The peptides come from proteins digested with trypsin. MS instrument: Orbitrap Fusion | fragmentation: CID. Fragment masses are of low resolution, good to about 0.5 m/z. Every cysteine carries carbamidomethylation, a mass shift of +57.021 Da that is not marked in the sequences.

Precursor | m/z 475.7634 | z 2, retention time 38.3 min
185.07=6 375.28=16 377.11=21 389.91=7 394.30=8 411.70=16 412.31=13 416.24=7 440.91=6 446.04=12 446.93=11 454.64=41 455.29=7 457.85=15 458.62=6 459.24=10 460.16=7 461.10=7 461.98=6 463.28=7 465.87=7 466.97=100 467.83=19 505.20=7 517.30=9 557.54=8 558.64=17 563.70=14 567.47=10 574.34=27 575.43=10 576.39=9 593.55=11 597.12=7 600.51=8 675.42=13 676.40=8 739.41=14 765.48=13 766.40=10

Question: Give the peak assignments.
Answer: y3+ (375.28); y5+ (517.30); y6+ (574.34); y7+ (675.42); y8++ (411.70); b4+ (377.11); b6+ (505.20); b5-H2O+ (416.24); precursor-H2O++ (466.97); y6+ M+1 (575.43)

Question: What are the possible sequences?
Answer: GAFTGAASLR
Conf.: confident